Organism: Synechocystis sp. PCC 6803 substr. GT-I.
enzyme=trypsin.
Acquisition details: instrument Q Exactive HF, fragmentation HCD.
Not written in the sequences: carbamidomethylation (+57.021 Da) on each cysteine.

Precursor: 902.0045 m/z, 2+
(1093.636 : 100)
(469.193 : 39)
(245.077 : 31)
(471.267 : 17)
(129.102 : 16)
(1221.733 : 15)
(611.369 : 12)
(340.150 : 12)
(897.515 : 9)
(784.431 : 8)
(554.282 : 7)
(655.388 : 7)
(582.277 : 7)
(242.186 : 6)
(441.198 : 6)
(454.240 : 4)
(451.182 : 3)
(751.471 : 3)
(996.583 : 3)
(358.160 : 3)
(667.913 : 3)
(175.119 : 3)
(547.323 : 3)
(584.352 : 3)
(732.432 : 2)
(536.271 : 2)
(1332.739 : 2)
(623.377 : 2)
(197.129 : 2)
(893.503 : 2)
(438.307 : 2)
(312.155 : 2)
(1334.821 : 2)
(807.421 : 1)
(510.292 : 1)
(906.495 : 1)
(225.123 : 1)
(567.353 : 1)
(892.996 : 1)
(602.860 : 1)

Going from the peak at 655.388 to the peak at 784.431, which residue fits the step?
The separation is 129.043, consistent with glutamate (E) at residue mass 129.043.

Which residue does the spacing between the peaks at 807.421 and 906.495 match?
The residue matching the gap of 99.074 is valine (V), residue mass 99.068.

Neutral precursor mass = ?
First m/z − 1.00728, then × 2: 1801.994 Da.

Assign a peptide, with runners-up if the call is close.
[Gln->pyro-Glu]-QIDEIKPVLEAIPQAR 99%

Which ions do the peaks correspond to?
175.119,y(1)
197.129,a(2)
225.123,b(2)
242.186,internal-IK
245.077,internal-DE
312.155,a(3)
340.150,b(3)
358.160,internal-IDE
438.307,internal-IKPV
441.198,a(4)
451.182,b(4)-18
454.240,y(4)-17
469.193,b(4)
471.267,y(4)
510.292,b(9)(2+)
547.323,y(10)(2+)
554.282,a(5)
582.277,b(5)
584.352,y(5)
602.860,y(11)-17(2+)
611.369,y(11)(2+)
623.377,internal-PVLEAI
655.388,y(6)
667.913,y(12)(2+)
732.432,y(13)(2+)
784.431,y(7)
807.421,b(7)
892.996,prec-18(2+)
893.503,prec-18(2+) isotope
897.515,y(8)
906.495,b(8)
996.583,y(9)
1093.636,y(10)
1221.733,y(11)
1332.739,b(12)
1334.821,y(12)

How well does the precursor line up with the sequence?
With a calculated m/z of 902.0042, the error comes to +0.4 ppm.

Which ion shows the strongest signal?
m/z 1093.636 is y(10): the last 10 residues (PVLEAIPQAR), charge 1+.